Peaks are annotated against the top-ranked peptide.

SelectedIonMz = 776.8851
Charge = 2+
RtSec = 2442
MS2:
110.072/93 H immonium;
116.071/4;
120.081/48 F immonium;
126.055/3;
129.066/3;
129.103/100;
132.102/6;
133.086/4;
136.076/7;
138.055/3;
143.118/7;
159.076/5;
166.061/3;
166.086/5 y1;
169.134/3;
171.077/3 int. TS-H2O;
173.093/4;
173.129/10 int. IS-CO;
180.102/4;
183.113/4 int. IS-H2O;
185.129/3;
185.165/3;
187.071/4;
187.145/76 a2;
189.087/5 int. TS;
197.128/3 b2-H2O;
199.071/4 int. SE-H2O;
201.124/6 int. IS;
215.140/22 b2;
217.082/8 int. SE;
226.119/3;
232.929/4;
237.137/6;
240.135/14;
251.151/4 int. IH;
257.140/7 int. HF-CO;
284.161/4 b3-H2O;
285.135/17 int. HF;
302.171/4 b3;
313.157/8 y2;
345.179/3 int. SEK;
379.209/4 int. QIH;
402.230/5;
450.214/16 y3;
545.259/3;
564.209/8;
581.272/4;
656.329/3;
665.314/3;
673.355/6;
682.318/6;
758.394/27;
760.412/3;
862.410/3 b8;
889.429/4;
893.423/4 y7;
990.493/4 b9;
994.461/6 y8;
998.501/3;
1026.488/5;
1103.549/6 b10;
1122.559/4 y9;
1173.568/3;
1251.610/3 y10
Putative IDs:
1) TISEKTSDQIHFF 99%
Theoretical neutral mass: 1551.7569 Da
Cleavages seen: 10 of 12
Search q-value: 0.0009
Precursor neutral mass: 1551.756 Da
Order taken from the database: T1-I2, S7-D8

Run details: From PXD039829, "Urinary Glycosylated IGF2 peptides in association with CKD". Organism of origin: Homo sapiens. Conditions of this sample: material: urine; method: CE-MS/MS, Orbitrap Velos, positive mode, HCD. No protease was added before measurement.